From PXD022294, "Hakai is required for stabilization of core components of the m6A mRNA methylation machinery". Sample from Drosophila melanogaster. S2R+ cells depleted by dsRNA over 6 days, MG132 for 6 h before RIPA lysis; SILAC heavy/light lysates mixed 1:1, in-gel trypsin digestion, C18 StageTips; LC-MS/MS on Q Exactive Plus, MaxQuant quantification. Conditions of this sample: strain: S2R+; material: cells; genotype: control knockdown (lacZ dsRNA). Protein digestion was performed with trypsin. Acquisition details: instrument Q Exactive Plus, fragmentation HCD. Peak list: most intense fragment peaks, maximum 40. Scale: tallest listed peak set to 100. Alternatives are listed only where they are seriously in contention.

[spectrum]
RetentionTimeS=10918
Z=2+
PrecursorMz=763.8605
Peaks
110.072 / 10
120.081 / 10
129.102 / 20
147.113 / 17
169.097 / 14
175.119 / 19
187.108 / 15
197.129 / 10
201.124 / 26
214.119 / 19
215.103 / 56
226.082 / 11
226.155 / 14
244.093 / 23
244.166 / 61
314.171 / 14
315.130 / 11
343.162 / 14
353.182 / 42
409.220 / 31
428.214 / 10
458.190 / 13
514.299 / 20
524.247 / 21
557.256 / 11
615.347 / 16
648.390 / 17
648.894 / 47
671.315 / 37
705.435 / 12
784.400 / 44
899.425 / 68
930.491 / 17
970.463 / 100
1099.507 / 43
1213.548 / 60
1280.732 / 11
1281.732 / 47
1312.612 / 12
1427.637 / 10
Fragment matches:
  120.081 immonium F
  175.119 y1
  187.108 a2
  214.119 internal VN
  215.103 b2
  226.082 internal NE-H2O
  244.093 internal NE
  314.171 b3
  315.130 internal NEA
  343.162 internal VNE
  409.220 y3
  428.214 b4
  458.190 internal DVNE
  524.247 y4
  557.256 b5
  671.315 y5
  784.400 y6
  899.425 y7
  970.463 y8
  1099.507 y9
  1213.548 y10
  1312.612 y11
  1427.637 y12
Likeliest peptide: VDVNEADLFDSFR
ID confidence: secure
Precursor mass error: +1.0 ppm | Share of listed intensity explained: 62% | Bond coverage: 11 of 12 | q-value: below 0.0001